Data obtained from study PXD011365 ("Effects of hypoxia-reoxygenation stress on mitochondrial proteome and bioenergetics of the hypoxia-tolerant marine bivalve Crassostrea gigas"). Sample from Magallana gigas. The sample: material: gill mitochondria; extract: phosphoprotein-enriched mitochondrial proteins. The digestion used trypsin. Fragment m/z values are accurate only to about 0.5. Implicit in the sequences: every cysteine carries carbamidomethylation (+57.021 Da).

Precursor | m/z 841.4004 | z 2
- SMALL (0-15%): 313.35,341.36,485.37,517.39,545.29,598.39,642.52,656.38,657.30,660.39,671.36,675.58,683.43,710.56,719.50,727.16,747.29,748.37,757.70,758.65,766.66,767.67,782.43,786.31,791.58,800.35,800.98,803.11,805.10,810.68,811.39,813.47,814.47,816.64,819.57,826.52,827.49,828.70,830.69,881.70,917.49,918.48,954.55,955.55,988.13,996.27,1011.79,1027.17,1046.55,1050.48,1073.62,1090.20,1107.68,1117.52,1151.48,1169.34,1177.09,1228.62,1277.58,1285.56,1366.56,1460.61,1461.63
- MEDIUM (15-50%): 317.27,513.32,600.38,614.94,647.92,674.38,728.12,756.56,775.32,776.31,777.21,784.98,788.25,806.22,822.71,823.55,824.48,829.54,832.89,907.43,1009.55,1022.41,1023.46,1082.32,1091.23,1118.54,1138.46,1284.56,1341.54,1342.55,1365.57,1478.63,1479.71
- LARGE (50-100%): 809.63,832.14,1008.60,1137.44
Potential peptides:
* LGGLGFDDCM[Oxidation]SPVLGK [0.99]
Molecular formula: C72H116N18O24S2 | Calculated monoisotopic mass: 1680.7851 Da | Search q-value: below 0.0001 | Measured neutral mass: 1680.786 Da | Order not shown by the fragments: G3-L4, C9-M10, P12-V13, G15-K16
Peak assignments:
| m/z | ion |
|---|---|
| 317.27 | y_3 |
| 513.32 | y_5 |
| 545.29 | b_6 |
| 600.38 | y_6 |
| 660.39 | b_7 |
| 671.36 | y_12 2+ |
| 756.56 | y_14 2+ |
| 775.32 | b_8 |
| 784.98 | y_15 2+ |
| 832.14 | prec-H2O 2+ |
| 907.43 | y_8 |
| 1022.41 | y_9 |
| 1023.46 | y_9 isotope |
| 1082.32 | b_10 |
| 1137.44 | y_10 |
| 1138.46 | y_10 isotope |
| 1151.48 | b_11-H2O |
| 1169.34 | b_11 |
| 1284.56 | y_11 |
| 1285.56 | y_11 isotope |
| 1341.54 | y_12 |
| 1342.55 | y_12 isotope |
| 1365.57 | b_13 |
| 1366.56 | b_13 isotope |
| 1460.61 | b_14-H2O |
| 1461.63 | b_14-H2O isotope |
| 1478.63 | b_14 |
| 1479.71 | b_14 isotope |